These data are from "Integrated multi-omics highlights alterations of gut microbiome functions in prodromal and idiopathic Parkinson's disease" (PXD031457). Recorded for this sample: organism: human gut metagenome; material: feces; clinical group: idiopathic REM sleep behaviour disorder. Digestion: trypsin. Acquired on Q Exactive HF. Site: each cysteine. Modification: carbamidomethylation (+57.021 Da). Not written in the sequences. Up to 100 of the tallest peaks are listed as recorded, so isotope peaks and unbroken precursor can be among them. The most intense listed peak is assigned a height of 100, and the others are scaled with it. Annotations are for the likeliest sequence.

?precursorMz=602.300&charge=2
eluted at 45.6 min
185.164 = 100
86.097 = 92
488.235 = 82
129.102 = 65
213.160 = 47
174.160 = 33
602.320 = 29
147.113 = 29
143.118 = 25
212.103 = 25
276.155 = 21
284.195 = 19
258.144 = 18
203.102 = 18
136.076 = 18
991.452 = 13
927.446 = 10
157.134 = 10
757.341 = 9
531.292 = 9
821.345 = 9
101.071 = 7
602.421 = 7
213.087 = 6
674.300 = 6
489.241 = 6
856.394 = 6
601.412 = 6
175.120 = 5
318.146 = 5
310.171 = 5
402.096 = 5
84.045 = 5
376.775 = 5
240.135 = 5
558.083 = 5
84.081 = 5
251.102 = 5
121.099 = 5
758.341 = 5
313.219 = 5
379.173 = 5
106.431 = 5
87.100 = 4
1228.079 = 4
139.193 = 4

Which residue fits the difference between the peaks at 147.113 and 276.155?
Between the peaks lies a gap of 129.042, matching glutamate (E), for which the residue mass is 129.043.

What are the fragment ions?
y1 147.113; y2 276.155; y4 488.235; y6 674.300; b2 213.160; b3 284.195; y1-H2O 129.102; y2-H2O 258.144; y7-CH4SO 757.341; y9-CH4SO 927.446; a2 185.164; internal DP 213.087; internal AVM[+15.9949] 318.146; immonium E-H2O 84.045; immonium K-NH3 84.081; immonium L/I 86.097; immonium L/I+i 87.100; y4+i 489.241; y7-CH4SO+i 758.341

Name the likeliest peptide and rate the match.
VIAVM[+15.9949]ADPDEK
How sure: confident, 99%

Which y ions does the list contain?
y1, y2, y4 and y6.